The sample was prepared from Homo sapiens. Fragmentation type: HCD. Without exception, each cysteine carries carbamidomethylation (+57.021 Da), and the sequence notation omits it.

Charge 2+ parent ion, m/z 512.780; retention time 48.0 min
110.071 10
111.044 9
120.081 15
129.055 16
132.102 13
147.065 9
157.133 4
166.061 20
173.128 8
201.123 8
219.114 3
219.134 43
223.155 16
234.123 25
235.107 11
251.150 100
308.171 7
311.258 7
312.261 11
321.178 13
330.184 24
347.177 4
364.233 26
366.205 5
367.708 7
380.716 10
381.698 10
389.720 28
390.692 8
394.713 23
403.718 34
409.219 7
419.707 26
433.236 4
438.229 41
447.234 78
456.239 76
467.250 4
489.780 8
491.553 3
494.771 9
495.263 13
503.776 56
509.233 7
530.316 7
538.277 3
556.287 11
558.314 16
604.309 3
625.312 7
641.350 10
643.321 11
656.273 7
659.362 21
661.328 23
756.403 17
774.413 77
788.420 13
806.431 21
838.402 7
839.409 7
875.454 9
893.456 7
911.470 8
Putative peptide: LHLGHTFSL (prob. 0.99)
Theoretical neutral mass: 1023.5502 Da | Share of listed intensity explained: 75% | Backbone bonds with an ion: 8 of 8 | Protein: Leucine--tRNA ligase, cytoplasmic (LARS1, Q9P2J5) | Residues: 59-67 | Neutral mass: 1023.545 Da
Assigned peaks: y1 at 132.10; y2 at 219.13; y3 at 366.21; y4 at 467.25; y5 at 604.31; y6 at 661.33; y7 at 774.41; y8 at 911.47; y8 2+ at 456.24; b2 at 251.15; b3 at 364.23; b5 at 558.31; b6 at 659.36; b6 2+ at 330.18; b7 at 806.43; b7 2+ at 403.72; b8 at 893.46; b8 2+ at 447.23; y2-H2O at 201.12; y6-H2O at 643.32; y7-H2O at 756.40; b6-H2O at 641.35; b6-H2O 2+ at 321.18; b7-H2O at 788.42; b7-H2O 2+ at 394.71; b8-H2O at 875.45; b8-H2O 2+ at 438.23; a2 at 223.16; a5 at 530.32; p-H2O 2+ at 503.78; FS internal at 235.11; HLG internal at 308.17; LGHT internal at 409.22; Imm-H at 110.07; Imm-F at 120.08